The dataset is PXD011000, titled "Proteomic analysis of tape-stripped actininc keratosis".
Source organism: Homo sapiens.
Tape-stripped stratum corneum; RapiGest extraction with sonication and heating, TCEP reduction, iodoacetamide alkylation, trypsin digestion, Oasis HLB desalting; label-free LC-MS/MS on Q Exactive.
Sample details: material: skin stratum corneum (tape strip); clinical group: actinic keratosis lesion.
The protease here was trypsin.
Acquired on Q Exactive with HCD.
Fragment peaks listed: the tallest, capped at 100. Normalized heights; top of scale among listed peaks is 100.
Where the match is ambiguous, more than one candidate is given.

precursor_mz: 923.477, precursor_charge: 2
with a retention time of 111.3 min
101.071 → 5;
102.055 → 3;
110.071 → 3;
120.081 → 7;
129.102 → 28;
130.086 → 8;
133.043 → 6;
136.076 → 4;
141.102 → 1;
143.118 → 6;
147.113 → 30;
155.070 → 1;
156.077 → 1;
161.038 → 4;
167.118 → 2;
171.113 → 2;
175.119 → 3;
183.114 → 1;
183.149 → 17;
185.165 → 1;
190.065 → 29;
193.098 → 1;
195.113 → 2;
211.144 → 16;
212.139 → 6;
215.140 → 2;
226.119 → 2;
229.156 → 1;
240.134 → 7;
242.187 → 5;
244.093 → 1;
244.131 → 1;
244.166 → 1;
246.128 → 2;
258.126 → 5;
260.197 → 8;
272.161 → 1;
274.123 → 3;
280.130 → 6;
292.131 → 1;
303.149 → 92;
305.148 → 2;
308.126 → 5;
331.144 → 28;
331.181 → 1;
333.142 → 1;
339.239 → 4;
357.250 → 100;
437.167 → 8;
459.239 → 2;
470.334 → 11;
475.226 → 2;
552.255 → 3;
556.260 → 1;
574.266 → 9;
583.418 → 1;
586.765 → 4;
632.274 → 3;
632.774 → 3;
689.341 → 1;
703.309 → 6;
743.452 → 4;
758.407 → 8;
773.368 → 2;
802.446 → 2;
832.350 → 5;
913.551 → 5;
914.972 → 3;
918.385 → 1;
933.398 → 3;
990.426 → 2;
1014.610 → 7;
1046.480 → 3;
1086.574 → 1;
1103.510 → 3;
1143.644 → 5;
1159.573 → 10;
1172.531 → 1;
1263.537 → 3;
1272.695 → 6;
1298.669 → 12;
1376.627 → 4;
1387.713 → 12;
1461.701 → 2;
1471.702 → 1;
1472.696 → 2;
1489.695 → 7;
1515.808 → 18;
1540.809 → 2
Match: [+57.0215]-C[+57.0215]IKDEETGLC[+57.0215]LLPLK
ID confidence: 0.40
Observed mass: 1844.939 Da
Ion assignments: y1 +K (147.113), y2 +L (260.197), y3 +P (357.250), y4 +L (470.334), y5 +L (583.418), y6 +C[+57.0215] (743.452), y8 +GL (913.551), y9 +T (1014.610), y10 +E (1143.644), y11 +E (1272.695), y12 +D (1387.713), y13 +K (1515.808), y13^2 (758.407), b2 +[+57.0215]-C[+57.0215]I (331.144), b3 +K (459.239), b4 +D (574.266), b5 +E (703.309), b6 +E (832.350), b7 +T (933.398), b8 +G (990.426), b9 +L (1103.510), b9^2 (552.255), b10 +C[+57.0215] (1263.537), b10^2 (632.274), b11 +L (1376.627), b12 +L (1489.695), y1-H2O (129.102), y1-NH3 (130.086), y2-H2O (242.187), y3-H2O (339.239), b4-H2O (556.260), b12-H2O (1471.702), a1 (190.065), a2 (303.149), a12 (1461.701), p-NH3^2 (914.972), internal GL-CO (143.118), internal GL (171.113), internal LP-CO (183.149), internal LP (211.144), internal KD (244.131), internal LC[+57.0215]-CO (246.128), internal TGL (272.161), internal LC[+57.0215] (274.123), imm(E) (102.055), imm(C(cam)) (133.043), b10^2 M+1 (632.774), b12-H2O M+1 (1472.696)